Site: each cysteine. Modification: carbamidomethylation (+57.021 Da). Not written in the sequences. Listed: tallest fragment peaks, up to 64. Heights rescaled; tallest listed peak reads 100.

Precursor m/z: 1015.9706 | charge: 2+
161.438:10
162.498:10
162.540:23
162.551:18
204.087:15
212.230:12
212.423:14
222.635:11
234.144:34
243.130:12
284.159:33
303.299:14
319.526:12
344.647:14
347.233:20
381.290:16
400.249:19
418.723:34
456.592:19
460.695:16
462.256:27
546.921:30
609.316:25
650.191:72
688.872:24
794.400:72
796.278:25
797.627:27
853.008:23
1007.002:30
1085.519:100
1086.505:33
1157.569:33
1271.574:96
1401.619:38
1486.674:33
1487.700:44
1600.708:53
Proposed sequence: STIENSQDAYQNAFDISK
Confidence: confident, 99%
Mods: none; Molecular formula: C86H131N23O34; Monoisotopic mass: 2029.9229 Da; Backbone bonds with an ion: 9 of 17; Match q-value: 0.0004; Precursor neutral mass: 2029.927 Da
Fragment annotation:
* 234.14 = y2
* 243.13 = int. IE
* 284.16 = b3-18
* 347.23 = y3
* 462.26 = y4
* 609.32 = y5
* 794.40 = y7
* 1085.52 = y9
* 1271.57 = y11
* 1486.67 = y13
* 1600.71 = y14

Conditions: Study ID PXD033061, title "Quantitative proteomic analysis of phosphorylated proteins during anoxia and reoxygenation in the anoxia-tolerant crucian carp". Species: Carassius carassius. Conditions of this sample: material: brain; extract: phosphopeptides (TiO2 enrichment). Peptides were generated by digestion with trypsin. Note that the instrument was Q Exactive.